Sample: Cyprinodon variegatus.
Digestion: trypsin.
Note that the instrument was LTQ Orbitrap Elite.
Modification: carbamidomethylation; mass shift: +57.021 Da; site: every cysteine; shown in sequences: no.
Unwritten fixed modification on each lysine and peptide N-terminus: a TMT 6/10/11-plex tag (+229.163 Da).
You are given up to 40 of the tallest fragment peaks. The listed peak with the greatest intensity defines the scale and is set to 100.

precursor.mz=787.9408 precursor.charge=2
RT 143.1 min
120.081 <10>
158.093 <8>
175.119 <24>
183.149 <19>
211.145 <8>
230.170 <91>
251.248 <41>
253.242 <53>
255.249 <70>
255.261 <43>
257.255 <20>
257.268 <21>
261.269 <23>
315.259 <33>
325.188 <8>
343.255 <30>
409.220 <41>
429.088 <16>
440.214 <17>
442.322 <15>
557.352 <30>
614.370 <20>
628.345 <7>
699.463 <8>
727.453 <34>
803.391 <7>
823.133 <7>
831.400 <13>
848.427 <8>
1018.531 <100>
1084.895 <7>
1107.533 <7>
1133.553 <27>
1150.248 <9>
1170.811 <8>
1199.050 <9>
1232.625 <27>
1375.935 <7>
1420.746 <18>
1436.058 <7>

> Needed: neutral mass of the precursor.
It is 1573.867 Da, since (m/z − 1.00728) × 2 gives that value.

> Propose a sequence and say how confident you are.
IVDGLPINDFSR (near certain, 99%)

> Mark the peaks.
y9 1018.531; cleaved tag 230.170; y3 409.220; b5 727.453; a1 315.259; b1 343.255; b3 557.352; y10 1133.553; y11 1232.625; y1 175.119; b4 614.370; internal LP-CO 183.149; internal PIND 440.214; b2 442.322; y7-NH3 831.400; F immonium 120.081; y7 848.427; internal PIN 325.188; internal LP 211.145; y1-NH3 158.093; a5 699.463

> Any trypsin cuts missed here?
None were missed.

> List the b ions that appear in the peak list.
b1, b2, b3, b4 and b5.

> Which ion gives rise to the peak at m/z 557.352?
What appears at m/z 557.352 is b3, namely the first 3 residues (IVD), charge 1+.

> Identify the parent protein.
Malate dehydrogenase (A0A3Q2D570), residues 316 to 327; number of other genes with the same peptide: 1.